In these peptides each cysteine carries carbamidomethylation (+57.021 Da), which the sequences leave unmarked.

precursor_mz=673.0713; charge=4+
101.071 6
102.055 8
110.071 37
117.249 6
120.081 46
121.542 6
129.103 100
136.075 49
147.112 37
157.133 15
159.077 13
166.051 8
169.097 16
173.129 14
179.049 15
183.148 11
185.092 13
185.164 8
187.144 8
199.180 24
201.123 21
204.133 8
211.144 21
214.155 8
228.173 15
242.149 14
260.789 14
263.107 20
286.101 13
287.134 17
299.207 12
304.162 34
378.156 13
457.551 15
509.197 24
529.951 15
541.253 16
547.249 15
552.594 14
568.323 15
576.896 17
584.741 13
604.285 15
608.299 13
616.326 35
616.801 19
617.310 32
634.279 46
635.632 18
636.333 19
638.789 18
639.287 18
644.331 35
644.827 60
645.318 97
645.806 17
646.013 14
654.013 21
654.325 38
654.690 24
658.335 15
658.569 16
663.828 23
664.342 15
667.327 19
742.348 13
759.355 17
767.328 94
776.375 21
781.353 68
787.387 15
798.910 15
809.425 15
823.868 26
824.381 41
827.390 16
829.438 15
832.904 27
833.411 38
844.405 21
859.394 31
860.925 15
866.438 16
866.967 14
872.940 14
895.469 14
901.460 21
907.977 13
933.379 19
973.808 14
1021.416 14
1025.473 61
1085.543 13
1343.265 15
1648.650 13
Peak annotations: [(304.16, "y2 +ER"), (547.25, "y4 +QD"), (634.28, "y5 +S"), (781.35, "y6 +F"), (1025.47, "y8 +PF"), (638.79, "y10²⁺ +HN"), (767.33, "y12²⁺ +PC"), (823.87, "y13²⁺ +L"), (859.39, "y14²⁺ +A"), (228.17, "b2 +VK"), (832.90, "b15²⁺"), (287.13, "y2-NH3"), (211.14, "b2-NH3"), (824.38, "b15-NH3²⁺"), (509.20, "int(PCHN)"), (101.07, "imm Q"), (102.06, "imm E"), (110.07, "imm H"), (120.08, "imm F"), (639.29, "y10²⁺ M+1"), (833.41, "b15²⁺ M+1")]
Candidates: {"VKTGQIANCALPCHNPFFSQDER": 0.90}
Mods: only the fixed ones | Chemical formula: C115H177N35O36S2 | Error: +0.9 ppm | Intensity explained: 32% | Order not fixed by the main ion series: V1-K2, T3-C9, P12-C13, H14-N15, P16-F17, Q20-D21, E22-R23

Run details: Note that fragmentation was by HCD. The sample consists of synthetic peptides.